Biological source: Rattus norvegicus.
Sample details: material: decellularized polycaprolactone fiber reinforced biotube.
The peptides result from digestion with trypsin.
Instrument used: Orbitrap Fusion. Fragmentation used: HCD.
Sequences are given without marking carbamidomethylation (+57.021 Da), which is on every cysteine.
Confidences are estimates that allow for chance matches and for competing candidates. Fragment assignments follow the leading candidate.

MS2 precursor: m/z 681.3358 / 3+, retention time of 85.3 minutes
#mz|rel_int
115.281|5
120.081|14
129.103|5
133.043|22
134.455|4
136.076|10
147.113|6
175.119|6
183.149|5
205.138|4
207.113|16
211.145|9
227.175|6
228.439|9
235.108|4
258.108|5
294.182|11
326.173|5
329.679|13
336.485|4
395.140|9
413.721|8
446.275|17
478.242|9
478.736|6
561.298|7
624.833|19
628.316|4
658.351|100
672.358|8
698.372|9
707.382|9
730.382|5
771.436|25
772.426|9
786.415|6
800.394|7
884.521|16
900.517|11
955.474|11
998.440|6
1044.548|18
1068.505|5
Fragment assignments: 658.351 (y6); 771.436 (y7); 133.043 (C(cam) immonium); 1044.548 (y9); 446.275 (y4); 207.113 (a2); 884.521 (y8); 120.081 (F immonium); 329.679 (y6²⁺); 211.145 (internal LP); 395.140 (b3); 561.298 (y5); 175.119 (y1); 998.440 (b9); 227.175 (internal LL); 183.149 (internal LP-CO); 326.173 (internal LPD); 235.108 (b2)
Peptide call: SFCFATANVCLLPDSLAR [confident, 99%]
PTMs: only the fixed ones
Calculated monoisotopic mass: 2040.9761 Da
Mass error: +4.6 ppm
Share of listed intensity explained: 61%
Protein: Sphingomyelin phosphodiesterase 3 (Smpd3, O35049)